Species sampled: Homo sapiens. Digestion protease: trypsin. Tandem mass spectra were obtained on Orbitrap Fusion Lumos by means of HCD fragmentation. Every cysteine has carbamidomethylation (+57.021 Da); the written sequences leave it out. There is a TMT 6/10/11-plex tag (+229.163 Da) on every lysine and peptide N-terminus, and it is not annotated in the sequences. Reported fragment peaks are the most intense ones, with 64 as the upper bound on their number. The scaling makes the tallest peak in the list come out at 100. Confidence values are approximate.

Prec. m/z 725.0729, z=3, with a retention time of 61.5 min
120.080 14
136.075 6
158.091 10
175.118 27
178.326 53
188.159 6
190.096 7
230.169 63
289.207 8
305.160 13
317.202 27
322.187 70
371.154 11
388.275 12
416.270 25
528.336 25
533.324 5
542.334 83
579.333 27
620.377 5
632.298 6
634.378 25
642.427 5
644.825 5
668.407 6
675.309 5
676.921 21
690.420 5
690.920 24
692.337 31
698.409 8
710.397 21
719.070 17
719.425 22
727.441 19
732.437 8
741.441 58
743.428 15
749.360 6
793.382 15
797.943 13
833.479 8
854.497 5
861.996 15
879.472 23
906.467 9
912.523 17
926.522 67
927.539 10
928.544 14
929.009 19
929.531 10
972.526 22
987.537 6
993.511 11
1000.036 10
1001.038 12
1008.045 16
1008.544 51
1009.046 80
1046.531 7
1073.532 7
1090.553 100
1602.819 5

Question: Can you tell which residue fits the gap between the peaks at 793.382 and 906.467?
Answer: That is a gap of 113.085, so it matches leucine or isoleucine (L/I) (residue mass 113.084).

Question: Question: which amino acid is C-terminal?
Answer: Arginine, written R.

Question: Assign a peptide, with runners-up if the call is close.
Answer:
#1 SVYFKPSLTPSGEFR - high

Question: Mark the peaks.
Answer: 175.12 (y1); 322.19 (y2); 692.34 (y6); 793.38 (y7); 906.47 (y8); 1090.55 (y10); 797.94 (y12++); 879.47 (y13++); 929.01 (y14++); 317.20 (b1); 416.27 (b2); 579.33 (b3); 542.33 (b5++); 634.38 (b7++); 690.92 (b8++); 741.44 (b9++); 833.48 (b11++); 862.00 (b12++); 926.52 (b13++); 158.09 (y1-NH3); 305.16 (y2-NH3); 675.31 (y6-NH3); 1073.53 (y10-NH3); 533.32 (b5-H2O++); 732.44 (b9-H2O++); 289.21 (a1); 388.28 (a2); 719.07 (parent-H2O+++); 371.15 (int. PSGE); 120.08 (F immonium); 136.08 (Y immonium); 230.17 (intact tag)

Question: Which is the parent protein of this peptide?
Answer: Nuclear pore complex protein Nup153 (NUP153, P49790), residues 380 to 394.